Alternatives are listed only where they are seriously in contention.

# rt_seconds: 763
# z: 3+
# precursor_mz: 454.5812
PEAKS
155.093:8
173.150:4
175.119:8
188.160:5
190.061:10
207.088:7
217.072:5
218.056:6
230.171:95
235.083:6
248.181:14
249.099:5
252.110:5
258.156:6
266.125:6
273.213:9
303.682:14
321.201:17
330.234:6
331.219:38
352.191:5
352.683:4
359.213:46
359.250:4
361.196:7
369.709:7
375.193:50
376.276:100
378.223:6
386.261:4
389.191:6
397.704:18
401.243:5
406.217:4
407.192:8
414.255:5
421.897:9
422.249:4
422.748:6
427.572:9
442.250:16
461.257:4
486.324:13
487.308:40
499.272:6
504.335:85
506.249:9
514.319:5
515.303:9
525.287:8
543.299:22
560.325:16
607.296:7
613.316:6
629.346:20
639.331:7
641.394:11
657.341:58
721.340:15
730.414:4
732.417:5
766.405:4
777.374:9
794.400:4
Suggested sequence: (tmt)-EM(ox)TNHQK(tmt) [confident]
Modified residues: a TMT 6/10/11-plex tag on the N-terminus, oxidation on M2 and a TMT 6/10/11-plex tag on K7 | Monoisotopic mass: 1360.7175 Da | Error: +3.1 ppm | Matched intensity: 62% | Bond coverage: 6 of 6 | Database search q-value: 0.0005 | From protein: Kinesin-1 heavy chain (Kif5b, Q61768) | Residues: 542-548
Peak labels: 230.17 -> intact tag, 321.20 -> y3^2, 331.22 -> a1, 359.21 -> b1, 359.25 -> y1-17, 369.71 -> y4-17^2, 376.28 -> y1, 378.22 -> y4^2, 442.25 -> b2-64, 486.32 -> y2-18, 487.31 -> y2-17, 504.34 -> y2, 506.25 -> b2, 543.30 -> b3-64, 607.30 -> b3, 641.39 -> y3, 657.34 -> b4-64, 721.34 -> b4, 794.40 -> b5-64

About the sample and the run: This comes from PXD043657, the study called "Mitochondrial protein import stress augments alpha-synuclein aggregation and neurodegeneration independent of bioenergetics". The biological source of the sample is Mus musculus. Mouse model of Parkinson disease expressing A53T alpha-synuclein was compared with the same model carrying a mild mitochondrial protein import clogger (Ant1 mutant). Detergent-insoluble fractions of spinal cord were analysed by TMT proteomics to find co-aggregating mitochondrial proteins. Sample conditions: material: spinal cord, Triton X-100 insoluble fraction; extract: 0.5% Triton X-100 insoluble fraction. Digestion: trypsin. For these measurements the instrument was Orbitrap Fusion Lumos.